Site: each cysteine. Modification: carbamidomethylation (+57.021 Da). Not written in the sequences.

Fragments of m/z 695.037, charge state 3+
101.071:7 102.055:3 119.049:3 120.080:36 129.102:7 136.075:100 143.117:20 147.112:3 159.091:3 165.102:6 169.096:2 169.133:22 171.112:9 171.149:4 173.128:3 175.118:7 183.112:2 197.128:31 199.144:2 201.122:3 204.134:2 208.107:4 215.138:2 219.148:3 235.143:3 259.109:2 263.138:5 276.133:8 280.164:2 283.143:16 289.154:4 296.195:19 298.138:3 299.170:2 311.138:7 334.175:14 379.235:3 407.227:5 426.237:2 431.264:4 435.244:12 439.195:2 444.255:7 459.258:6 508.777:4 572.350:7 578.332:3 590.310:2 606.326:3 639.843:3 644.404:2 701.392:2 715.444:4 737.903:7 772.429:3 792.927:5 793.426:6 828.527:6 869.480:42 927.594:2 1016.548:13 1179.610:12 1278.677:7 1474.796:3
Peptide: GIYFQPVVYFPAEKPTAR
How sure: tentative, 50%
Could also be: GLYFQPVVYFPAEKPTAR [tentative, 50%]
Fragment annotation for the leading candidate: 175.118 y1; 444.255 y4; 572.350 y5; 701.392 y6; 772.429 y7; 869.480 y8; 435.244 y8++; 1016.548 y9; 508.777 y9++; 1179.610 y10; 590.310 y10++; 1278.677 y11; 639.843 y11++; 1474.796 y13; 737.903 y13++; 171.112 b2; 334.175 b3; 165.102 y3-H2O++; 426.237 y8-H2O++; 792.927 y14-H2O++; 793.426 y14-NH3++; 143.117 a2; 169.096 internal PA; 169.133 internal PV-CO; 171.149 internal VV-CO; 197.128 internal PV; 199.144 internal VV; 235.143 internal VY-CO; 263.138 internal VY; 276.133 internal FQ; 283.143 internal YF-CO; 296.195 internal PVV; 298.138 internal PAE; 311.138 internal YF; 439.195 internal YFQ; 459.258 internal PVVY; 606.326 internal PVVYF; 101.071 Q immonium; 102.055 E immonium; 120.080 F immonium; 136.075 Y immonium

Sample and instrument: The digestion used trypsin. Fragmentation was carried out by HCD, with Q Exactive HF as the instrument.